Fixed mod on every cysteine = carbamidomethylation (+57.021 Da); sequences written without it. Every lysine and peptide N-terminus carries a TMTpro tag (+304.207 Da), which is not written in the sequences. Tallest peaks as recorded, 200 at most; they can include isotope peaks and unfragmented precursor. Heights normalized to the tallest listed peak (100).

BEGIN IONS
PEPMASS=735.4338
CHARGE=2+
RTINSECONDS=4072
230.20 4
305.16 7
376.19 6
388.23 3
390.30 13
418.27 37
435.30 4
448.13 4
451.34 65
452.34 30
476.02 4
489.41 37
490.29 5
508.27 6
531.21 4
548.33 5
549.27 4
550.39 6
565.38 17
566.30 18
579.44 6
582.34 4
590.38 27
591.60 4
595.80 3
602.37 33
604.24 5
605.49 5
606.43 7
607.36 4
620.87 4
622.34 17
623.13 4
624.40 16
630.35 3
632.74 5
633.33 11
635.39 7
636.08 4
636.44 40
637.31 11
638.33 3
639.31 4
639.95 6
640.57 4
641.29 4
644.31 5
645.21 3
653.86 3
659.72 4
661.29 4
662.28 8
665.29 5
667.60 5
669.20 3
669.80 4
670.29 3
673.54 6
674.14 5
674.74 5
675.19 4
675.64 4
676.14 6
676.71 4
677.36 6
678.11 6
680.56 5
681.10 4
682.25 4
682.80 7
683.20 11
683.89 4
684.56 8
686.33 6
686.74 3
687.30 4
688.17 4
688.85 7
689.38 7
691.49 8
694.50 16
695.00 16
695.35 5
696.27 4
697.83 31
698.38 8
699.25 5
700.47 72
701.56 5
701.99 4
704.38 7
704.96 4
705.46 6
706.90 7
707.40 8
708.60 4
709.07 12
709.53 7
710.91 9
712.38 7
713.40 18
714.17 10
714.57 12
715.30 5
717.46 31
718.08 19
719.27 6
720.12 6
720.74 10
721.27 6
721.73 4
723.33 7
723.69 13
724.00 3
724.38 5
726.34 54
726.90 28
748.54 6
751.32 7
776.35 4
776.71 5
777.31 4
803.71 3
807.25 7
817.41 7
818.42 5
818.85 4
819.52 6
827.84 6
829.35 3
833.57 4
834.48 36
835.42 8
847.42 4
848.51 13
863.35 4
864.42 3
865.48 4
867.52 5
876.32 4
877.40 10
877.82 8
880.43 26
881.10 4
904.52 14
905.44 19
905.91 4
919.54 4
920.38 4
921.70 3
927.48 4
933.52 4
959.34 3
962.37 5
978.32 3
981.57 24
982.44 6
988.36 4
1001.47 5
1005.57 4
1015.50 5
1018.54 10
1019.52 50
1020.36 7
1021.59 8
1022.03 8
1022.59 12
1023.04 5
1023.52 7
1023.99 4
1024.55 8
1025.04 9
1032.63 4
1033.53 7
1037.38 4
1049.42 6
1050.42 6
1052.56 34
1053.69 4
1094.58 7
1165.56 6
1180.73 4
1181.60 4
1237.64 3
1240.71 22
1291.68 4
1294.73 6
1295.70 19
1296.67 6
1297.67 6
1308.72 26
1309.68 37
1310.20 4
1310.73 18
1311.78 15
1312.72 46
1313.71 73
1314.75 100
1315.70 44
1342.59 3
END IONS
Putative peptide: LATWQDK
How sure: 99%
Molecular formula: C55[13C]14H110N12[15N]4O18 | Theoretical neutral mass: 1468.8535 Da | Precursor error: -0.3 ppm | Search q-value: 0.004 | From protein: BPP domain-containing protein (KY5_6574, A0A291QJ39) | Residues: 188-194 | Measured neutral mass: 1468.853 Da | Peptide ends: one end was not made by the enzyme
Fragment annotation:
- 451.34: y1
- 566.30: y2
- 694.50: y3
- 880.43: y4
- 981.57: y5
- 1052.56: y6
- 418.27: b1
- 489.41: b2
- 590.38: b3
- 776.35: b4
- 904.52: b5
- 1019.52: b6
- 548.33: y2-H2O
- 390.30: a1
- 726.34: precursor-H2O^2+
- 490.29: b2 13C
- 982.44: y5 13C
- 1020.36: b6 13C
- 1053.69: y6 13C

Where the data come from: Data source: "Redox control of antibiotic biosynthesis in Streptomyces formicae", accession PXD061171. Species: Streptomyces formicae. Sample details: material: whole-cell biomass; medium: SFM agar; time: 5 days growth. Protease: trypsin. The instrument in this experiment was Orbitrap Eclipse; ions were fragmented by CID. MS2 resolution: low (0.5 m/z tolerance).